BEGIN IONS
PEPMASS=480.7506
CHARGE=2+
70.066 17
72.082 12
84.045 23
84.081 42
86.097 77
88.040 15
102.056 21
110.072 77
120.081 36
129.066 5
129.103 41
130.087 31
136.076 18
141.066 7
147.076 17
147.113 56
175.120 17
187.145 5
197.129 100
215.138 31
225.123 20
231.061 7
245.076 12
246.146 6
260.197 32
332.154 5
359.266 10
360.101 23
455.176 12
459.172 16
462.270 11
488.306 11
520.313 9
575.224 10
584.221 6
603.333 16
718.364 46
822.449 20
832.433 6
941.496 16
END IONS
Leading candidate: ELDDEVIK
Probability correct: 0.90
Molecular formula: C41H69N9O17
Precursor mass error: +5.7 ppm
Explained intensity: 59%
Bonds covered: 6 of 7
Neutral mass: 959.487 Da
Order not fixed by the main ion series: E1-L2
Annotated peaks:
imm V	72.082
imm E-H2O	84.045
imm K-NH3	84.081
imm L/I	86.097
imm D	88.040
a1	102.056
y1-H2O	129.103
y1-NH3	130.087
y1	147.113
a2	215.138
b2-H2O	225.123
int DD	231.061
int DE	245.076
y2	260.197
y3	359.266
int DDE	360.101
b4-H2O	455.176
int DDEV	459.172
y4	488.306
b5-H2O	584.221
y5	603.333
y6	718.364

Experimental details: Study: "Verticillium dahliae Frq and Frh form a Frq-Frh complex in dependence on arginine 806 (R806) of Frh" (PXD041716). The origin of the sample is Verticillium dahliae JR2. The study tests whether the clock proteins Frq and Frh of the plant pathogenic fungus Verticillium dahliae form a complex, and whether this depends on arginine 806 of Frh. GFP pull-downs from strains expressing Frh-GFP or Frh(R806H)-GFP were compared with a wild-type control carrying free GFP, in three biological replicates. The sample: strain: JR2; material: mycelium; medium: simulated xylem medium; time: 2 days; extract: GFP pull-down eluate. Digestion enzyme: trypsin. These spectra were measured on Q Exactive HF. Note that fragments of known charge are reported as if singly charged.